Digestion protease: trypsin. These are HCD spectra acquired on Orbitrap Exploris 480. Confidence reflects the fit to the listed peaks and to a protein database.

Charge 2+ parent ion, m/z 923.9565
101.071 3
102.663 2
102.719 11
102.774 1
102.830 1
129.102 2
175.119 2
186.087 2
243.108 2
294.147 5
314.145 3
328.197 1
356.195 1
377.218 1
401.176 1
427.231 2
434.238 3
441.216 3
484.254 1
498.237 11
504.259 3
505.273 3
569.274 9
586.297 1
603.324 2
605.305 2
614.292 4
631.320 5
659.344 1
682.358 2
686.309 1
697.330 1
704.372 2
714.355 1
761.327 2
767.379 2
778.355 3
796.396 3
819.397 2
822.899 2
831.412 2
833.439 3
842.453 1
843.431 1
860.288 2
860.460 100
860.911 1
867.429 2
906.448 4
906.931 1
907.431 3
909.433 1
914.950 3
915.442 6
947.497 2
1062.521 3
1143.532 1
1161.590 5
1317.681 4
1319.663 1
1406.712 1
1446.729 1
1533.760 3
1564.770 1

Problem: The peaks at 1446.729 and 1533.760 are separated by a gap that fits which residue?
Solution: Between the peaks lies a gap of 87.031, matching serine (S), for which the residue mass is 87.032.

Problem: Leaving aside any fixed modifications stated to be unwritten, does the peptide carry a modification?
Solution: No, nothing to report.

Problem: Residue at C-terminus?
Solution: Arginine (R).

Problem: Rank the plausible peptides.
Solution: {"NAQSEGVVDKDVTPTMR": 0.90}

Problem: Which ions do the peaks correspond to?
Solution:
  101.071 imm. Q
  175.119 y1
  186.087 b2
  314.145 b3
  401.176 b4
  504.259 y4
  605.305 y5
  659.344 y12++
  686.309 b7
  704.372 y6
  767.379 y14++
  819.397 y7
  822.899 y15-NH3++
  831.412 y15++
  914.950 precursor-H2O++
  915.442 precursor-NH3++
  947.497 y8
  1062.521 y9
  1143.532 b11
  1161.590 y10
  1317.681 y12
  1446.729 y13
  1533.760 y14